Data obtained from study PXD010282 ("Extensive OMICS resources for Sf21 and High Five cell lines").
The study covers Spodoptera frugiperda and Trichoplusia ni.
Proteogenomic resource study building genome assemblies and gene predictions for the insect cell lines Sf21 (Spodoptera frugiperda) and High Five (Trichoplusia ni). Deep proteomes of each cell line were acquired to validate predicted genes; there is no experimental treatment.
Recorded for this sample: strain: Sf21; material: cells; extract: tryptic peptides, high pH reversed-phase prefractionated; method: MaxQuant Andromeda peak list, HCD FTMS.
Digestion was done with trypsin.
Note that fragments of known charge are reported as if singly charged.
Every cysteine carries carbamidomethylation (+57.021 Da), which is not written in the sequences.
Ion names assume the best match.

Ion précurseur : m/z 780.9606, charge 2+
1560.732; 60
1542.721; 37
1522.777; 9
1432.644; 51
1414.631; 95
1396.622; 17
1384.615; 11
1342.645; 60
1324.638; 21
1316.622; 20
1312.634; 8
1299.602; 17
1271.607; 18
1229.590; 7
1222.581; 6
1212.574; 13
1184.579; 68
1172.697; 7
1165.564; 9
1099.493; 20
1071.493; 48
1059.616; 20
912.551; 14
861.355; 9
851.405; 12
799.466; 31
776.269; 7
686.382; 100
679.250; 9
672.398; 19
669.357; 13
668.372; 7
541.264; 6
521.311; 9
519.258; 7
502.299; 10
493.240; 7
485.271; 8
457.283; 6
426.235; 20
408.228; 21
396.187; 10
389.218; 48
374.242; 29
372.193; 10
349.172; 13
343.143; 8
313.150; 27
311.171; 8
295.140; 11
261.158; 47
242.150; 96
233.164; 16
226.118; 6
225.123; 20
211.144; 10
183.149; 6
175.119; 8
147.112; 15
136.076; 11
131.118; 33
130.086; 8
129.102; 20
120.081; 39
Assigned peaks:
y1 +K: 147.11
y2 +N: 261.16
y3 +L: 374.24
y6 +PSQ: 686.38
y7 +L: 799.47
y8 +L: 912.55
y10 +LF: 1172.70
b2 +LQ: 242.15
b3 +F: 389.22
b4 +L: 502.30
b9: 1059.62
y1-H2O: 129.10
y1-NH3: 130.09
y6-H2O: 668.37
y6-NH3: 669.36
y9-H2O(2+): 521.31
b2-NH3: 225.12
b3-NH3: 372.19
b4-NH3: 485.27
int(PSQ-H2O): 295.14
int(PSQ): 313.15
int(FLF): 408.23
int(LPSQ): 426.24
imm. F: 120.08
Best candidate: LQFLFLLPSQLNK
P(correct): 0.99
Mods: none; Elemental formula: C76H121N17O18; Share of listed intensity explained: 44%; Cleavages seen: 10 of 12; Neutral mass: 1559.907 Da; Residues whose order the peaks leave open: L1-Q2, P8-S9